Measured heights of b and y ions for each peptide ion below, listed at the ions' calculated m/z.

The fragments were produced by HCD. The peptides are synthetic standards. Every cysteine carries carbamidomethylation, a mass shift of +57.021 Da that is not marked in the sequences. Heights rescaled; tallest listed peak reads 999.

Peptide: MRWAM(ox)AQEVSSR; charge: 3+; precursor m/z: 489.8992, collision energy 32
- 175.095 (15) y3 2+,
- 175.119 (286) y1,
- 224.629 (15) y4 2+,
- 262.151 (86) y2,
- 273.136 (105) b4 2+,
- 288.149 (124) b2,
- 346.654 (337) b5 2+,
- 349.183 (599) y3,
- 353.180 (55) y6 2+,
- 382.173 (97) b6 2+,
- 446.202 (22) b7 2+,
- 448.251 (704) y4,
- 474.228 (63) b3,
- 497.735 (25) y9 2+,
- 510.723 (28) b8 2+,
- 545.265 (570) b4,
- 577.294 (999) y5,
- 668.825 (30) y11 2+,
- 692.301 (424) b5,
- 705.353 (220) y6,
- 763.338 (200) b6,
- 776.390 (180) y7,
- 891.396 (75) b7,
- 1020.439 (59) b8

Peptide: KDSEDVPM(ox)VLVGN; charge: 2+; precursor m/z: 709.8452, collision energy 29
- 133.061 (402) y1,
- 190.082 (519) y2,
- 244.129 (75) b2,
- 289.151 (387) y3,
- 331.161 (12) b3,
- 386.180 (145) b7 2+,
- 402.235 (119) y4,
- 459.697 (718) b8 2+,
- 460.204 (236) b4,
- 501.303 (29) y5,
- 509.232 (606) b9 2+,
- 565.774 (290) b10 2+,
- 575.231 (120) b5,
- 615.308 (70) b11 2+,
- 643.818 (42) b12 2+,
- 674.299 (999) b6,
- 745.391 (446) y7,
- 771.352 (17) b7,
- 918.387 (468) b8,
- 1017.456 (778) b9,
- 1130.540 (434) b10,
- 1229.608 (172) b11,
- 1286.630 (36) b12

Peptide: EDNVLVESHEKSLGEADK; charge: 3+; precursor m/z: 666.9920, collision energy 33
- 147.113 (529) y1,
- 245.077 (197) b2,
- 262.140 (245) y2,
- 333.177 (273) y3,
- 359.120 (337) b3,
- 458.188 (73) b4,
- 519.241 (212) y5,
- 557.280 (221) y10 2+,
- 571.272 (45) b5,
- 600.796 (425) y11 2+,
- 632.325 (87) y6,
- 665.318 (508) y12 2+,
- 714.852 (780) y13 2+,
- 719.357 (270) y7,
- 771.394 (999) y14 2+,
- 820.928 (164) y15 2+,
- 847.452 (212) y8,
- 877.950 (130) y16 2+,
- 926.932 (91) b17 2+,
- 976.495 (223) y9,
- 1113.553 (106) y10,
- 1200.585 (87) y11,
- 1329.628 (75) y12

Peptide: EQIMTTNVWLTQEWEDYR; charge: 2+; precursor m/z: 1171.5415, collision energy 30
- 175.119 (136) y1,
- 258.108 (786) b2,
- 338.182 (999) y2,
- 371.193 (387) b3,
- 453.209 (159) y3,
- 582.252 (122) y4,
- 768.331 (358) y5,
- 818.371 (26) b7,
- 897.374 (192) y6,
- 917.440 (118) b8,
- 1025.432 (217) y7,
- 1126.480 (628) y8,
- 1239.564 (498) y9,
- 1425.643 (788) y10,
- 1524.712 (153) y11,
- 1638.755 (113) y12,
- 1739.802 (104) y13

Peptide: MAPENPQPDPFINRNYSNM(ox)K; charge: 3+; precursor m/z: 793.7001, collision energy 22
- 147.113 (48) y1,
- 203.085 (111) b2,
- 543.223 (195) b5,
- 640.276 (46) b6,
- 700.343 (346) y11 2+,
- 806.383 (270) y13 2+,
- 870.412 (55) y14 2+,
- 918.939 (999) y15 2+,
- 975.960 (297) y16 2+,
- 1089.008 (298) y18 2+

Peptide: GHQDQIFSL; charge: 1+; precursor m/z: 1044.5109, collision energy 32
- 195.088 (624) b2,
- 219.134 (13) y2,
- 323.146 (514) b3,
- 366.202 (21) y3,
- 438.173 (534) b4,
- 566.232 (999) b5,
- 607.345 (11) y5,
- 679.316 (940) b6,
- 826.384 (317) b7,
- 913.416 (117) b8,
- 987.489 (34) y8

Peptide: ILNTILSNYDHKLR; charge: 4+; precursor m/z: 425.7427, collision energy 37
- 175.119 (466) y1,
- 227.175 (487) b2,
- 277.182 (376) y4 2+,
- 288.203 (332) y2,
- 334.696 (84) y5 2+,
- 341.218 (273) b3,
- 416.227 (198) y6 2+,
- 416.298 (402) y3,
- 442.266 (340) b4,
- 473.249 (195) y7 2+,
- 516.765 (496) y8 2+,
- 553.357 (999) y4,
- 555.350 (49) b5,
- 573.307 (122) y9 2+,
- 668.384 (498) y5,
- 737.394 (9) y12 2+,
- 831.447 (313) y6,
- 945.490 (157) y7,
- 1032.522 (162) y8,
- 1145.606 (10) y9

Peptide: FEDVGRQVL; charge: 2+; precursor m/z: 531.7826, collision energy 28
- 132.102 (63) y1,
- 231.170 (32) y2,
- 277.118 (375) b2,
- 336.214 (6) y6 2+,
- 392.145 (285) b3,
- 416.701 (136) b7 2+,
- 458.248 (10) y8 2+,
- 466.235 (46) b8 2+,
- 491.214 (14) b4,
- 515.330 (18) y4,
- 572.352 (391) y5,
- 671.420 (262) y6,
- 704.336 (31) b6,
- 786.447 (999) y7,
- 832.395 (181) b7,
- 915.489 (199) y8,
- 931.463 (78) b8

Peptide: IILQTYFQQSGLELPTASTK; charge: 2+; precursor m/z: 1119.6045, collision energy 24
- 147.113 (19) y1,
- 227.175 (175) b2,
- 248.160 (58) y2,
- 335.193 (190) y3,
- 340.259 (69) b3,
- 406.230 (62) y4,
- 468.318 (73) b4,
- 507.277 (30) y5,
- 569.366 (109) b5,
- 604.330 (999) y6,
- 680.359 (7) y13 2+,
- 717.414 (283) y7,
- 732.429 (89) b6,
- 753.894 (7) y14 2+,
- 835.425 (8) y15 2+,
- 846.457 (163) y8,
- 879.497 (77) b7,
- 885.949 (25) y16 2+,
- 949.978 (75) y17 2+,
- 959.541 (53) y9,
- 1006.520 (113) y18 2+,
- 1007.556 (77) b8,
- 1016.562 (228) y10,
- 1063.062 (5) y19 2+,
- 1103.594 (306) y11,
- 1135.615 (91) b9,
- 1222.647 (53) b10,
- 1231.653 (201) y12,
- 1279.668 (26) b11,
- 1359.711 (205) y13,
- 1392.752 (43) b12,
- 1506.780 (286) y14,
- 1521.795 (85) b13,
- 1634.879 (87) b14,
- 1669.843 (144) y15,
- 1770.891 (122) y16,
- 1832.979 (5) b16,
- 1898.949 (25) y17,
- 1904.016 (11) b17,
- 1991.048 (4) b18